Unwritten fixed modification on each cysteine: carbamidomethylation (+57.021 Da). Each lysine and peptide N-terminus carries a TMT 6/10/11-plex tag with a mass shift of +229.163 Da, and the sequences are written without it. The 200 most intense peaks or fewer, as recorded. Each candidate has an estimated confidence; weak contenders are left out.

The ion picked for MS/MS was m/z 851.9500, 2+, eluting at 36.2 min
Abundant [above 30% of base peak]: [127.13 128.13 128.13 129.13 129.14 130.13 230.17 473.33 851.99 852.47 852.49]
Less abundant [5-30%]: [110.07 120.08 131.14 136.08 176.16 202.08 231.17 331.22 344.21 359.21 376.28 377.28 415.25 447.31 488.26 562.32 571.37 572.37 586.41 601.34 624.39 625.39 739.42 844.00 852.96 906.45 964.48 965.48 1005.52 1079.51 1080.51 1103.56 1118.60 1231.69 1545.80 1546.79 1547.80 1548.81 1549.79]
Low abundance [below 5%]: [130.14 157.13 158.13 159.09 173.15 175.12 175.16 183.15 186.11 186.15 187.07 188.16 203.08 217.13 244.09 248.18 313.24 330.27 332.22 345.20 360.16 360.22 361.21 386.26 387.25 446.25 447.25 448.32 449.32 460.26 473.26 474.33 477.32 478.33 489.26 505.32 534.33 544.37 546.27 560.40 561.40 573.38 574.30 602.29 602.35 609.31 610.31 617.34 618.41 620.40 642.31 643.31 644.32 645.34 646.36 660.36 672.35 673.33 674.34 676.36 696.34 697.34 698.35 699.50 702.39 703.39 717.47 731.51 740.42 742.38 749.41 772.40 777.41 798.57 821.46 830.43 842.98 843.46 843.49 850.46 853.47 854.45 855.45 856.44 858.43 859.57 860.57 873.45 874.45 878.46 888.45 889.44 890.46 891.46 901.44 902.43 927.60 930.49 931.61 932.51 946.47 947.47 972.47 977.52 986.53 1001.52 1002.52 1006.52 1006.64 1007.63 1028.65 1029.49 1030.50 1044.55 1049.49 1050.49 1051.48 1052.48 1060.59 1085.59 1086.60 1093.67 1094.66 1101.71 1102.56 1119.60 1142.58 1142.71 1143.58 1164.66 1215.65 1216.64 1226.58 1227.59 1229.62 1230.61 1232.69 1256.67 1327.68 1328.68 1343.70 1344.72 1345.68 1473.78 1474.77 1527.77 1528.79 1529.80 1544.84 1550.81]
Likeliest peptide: EEITFDDFTK
Assignment confidence: 99%
Calculated mass: 1701.8867 Da; Precursor error: -0.7 ppm; Backbone bonds with an ion: 9 of 9; From protein: Methionine--tRNA ligase (metG, A0AAD0YSA4); Residues the ladder does not order: none
Assigned peaks: 129.13 (reporter ion); 130.13 (reporter ion); 129.14 (reporter ion); 127.13 (reporter ion); 128.13 (reporter ion); 230.17 (tag ion); 128.13 (reporter ion); 376.28 (y1); 488.26 (b2); 359.21 (b1); 624.39 (y3); 601.34 (b3); 1080.51 (b7+i); 231.17 (tag ion+i); 1079.51 (b7); 331.22 (a1); 739.42 (y4); 120.08 (imm F); 625.39 (y3+i); 964.48 (b6); 965.48 (b6+i); 131.14 (reporter ion); 377.28 (y1+i); 1103.56 (y7+i); 477.32 (y2); 130.14 (reporter ion); 740.42 (y4+i); 702.39 (b4); 1102.56 (y7); 460.26 (a2); 489.26 (b2+i); 855.45 (y5+i); 360.22 (b1+i); 854.45 (y5); 703.39 (b4+i); 1001.52 (y6); 332.22 (a1+i); 602.35 (b3+i); 1227.59 (b8+i); 1216.64 (y8+i); 478.33 (y2+i); 946.47 (b6-H2O); 1226.58 (b8); 1215.65 (y8); 947.47 (b6-H2O+i)

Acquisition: Origin (species): Chryseobacterium sp. P567. The sample: strain: WX1; material: cells; time: 24 h; medium: doxycycline degradation medium. The enzyme used for digestion was trypsin. MS/MS on Orbitrap Exploris 480, fragmentation by HCD.